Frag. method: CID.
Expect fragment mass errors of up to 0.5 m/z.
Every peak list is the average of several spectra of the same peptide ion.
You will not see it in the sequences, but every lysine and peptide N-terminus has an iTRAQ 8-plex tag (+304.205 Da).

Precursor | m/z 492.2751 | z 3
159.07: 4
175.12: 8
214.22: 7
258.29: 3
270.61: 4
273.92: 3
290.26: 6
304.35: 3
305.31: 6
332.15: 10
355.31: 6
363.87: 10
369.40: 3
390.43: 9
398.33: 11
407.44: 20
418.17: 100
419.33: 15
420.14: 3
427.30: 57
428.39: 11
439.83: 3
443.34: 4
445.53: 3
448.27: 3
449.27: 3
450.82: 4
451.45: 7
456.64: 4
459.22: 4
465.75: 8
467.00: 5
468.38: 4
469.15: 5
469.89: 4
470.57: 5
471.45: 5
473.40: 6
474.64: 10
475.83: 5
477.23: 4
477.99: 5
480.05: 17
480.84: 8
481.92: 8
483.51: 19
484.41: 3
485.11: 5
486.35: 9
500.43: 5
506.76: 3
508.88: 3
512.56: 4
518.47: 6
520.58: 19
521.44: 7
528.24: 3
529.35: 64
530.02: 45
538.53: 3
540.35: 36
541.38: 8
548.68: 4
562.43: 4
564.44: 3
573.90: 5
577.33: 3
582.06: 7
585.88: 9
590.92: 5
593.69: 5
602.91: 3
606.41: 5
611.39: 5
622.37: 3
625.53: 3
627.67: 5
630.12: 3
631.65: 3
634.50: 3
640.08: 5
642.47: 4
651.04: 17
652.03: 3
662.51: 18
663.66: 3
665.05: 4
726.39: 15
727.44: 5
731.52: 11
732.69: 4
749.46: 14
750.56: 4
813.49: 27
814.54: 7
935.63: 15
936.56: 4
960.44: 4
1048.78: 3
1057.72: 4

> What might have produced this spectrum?
IPFSWIHDR
Confidence in the match: 0.99

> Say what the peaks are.
imm W at 159.07 | y2 at 290.26 | y5^2+ at 363.87 | a1 at 390.43 | y6-H2O^2+ at 398.33 | y6^2+ at 407.44 | b1 at 418.17 | b1 isotope at 419.33 | y3 at 427.30 | y3 isotope at 428.39 | p-H2O^3+ at 486.35 | y8-H2O^2+ at 520.58 | y8^2+ at 529.35 | y4 at 540.35 | y4 isotope at 541.38 | a3 at 634.50 | b8^2+ at 651.04 | b3 at 662.51 | b3 isotope at 663.66 | y5 at 726.39 | y5 isotope at 727.44 | b4-H2O at 731.52 | b4-H2O isotope at 732.69 | b4 at 749.46 | b4 isotope at 750.56 | y6 at 813.49 | y6 isotope at 814.54 | b5 at 935.63 | b5 isotope at 936.56 | y7 at 960.44 | b6 at 1048.78

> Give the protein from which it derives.
Stearoyl-[acyl-carrier-protein] 9-desaturase 7, chloroplastic (FAB2, O22832), residues 389 to 397.

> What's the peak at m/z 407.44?
The peak at m/z 407.44 is assigned to y6^2+, which represents the last 6 residues (SWIHDR), charge 2+.

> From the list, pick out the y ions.
y2, y3, y4, y5, y6, y7 and y8.

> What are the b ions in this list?
b1, b3, b4, b5, b6 and b8.